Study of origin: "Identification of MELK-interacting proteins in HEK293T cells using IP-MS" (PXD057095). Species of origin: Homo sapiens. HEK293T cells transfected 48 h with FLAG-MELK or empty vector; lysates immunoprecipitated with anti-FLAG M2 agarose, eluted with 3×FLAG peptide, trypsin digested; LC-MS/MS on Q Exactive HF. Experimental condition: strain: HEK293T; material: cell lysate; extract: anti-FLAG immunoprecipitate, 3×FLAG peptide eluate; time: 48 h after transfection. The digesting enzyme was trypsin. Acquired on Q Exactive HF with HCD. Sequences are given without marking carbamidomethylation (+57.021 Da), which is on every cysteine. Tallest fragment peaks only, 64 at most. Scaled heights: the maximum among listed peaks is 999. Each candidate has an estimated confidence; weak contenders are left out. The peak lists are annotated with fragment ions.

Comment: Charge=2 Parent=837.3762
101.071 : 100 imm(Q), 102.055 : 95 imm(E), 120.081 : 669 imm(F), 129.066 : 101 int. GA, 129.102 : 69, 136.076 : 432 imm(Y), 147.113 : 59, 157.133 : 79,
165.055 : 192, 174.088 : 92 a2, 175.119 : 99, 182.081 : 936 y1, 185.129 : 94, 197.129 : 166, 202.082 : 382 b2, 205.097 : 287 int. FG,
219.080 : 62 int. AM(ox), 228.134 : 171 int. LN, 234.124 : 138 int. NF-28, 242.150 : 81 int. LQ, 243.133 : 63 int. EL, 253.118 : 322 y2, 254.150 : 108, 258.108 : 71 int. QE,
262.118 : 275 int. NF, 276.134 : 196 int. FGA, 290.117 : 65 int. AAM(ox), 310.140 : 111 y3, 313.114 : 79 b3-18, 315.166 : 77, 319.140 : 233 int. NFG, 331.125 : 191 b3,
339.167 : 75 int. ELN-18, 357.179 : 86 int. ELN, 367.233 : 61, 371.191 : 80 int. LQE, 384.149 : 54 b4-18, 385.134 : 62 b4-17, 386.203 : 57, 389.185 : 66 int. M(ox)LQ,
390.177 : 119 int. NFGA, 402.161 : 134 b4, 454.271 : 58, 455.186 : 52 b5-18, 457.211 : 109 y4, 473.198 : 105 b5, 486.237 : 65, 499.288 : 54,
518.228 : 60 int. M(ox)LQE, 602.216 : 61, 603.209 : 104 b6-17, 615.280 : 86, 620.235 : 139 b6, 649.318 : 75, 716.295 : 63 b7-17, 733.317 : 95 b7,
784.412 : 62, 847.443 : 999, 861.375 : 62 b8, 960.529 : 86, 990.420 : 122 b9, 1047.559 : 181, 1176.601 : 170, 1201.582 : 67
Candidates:
1) NSEAAM(ox)LQELNFGAY (confidence 0.99)
Mods: oxidation on M6
Chemical formula: C72H108N18O26S
Monoisotopic mass: 1672.7403 Da
Precursor error: -1.5 ppm
Backbone bonds with an ion: 12 of 14
Specificity: one end was not made by the enzyme
Order taken from the database: N1-S2, L10-N11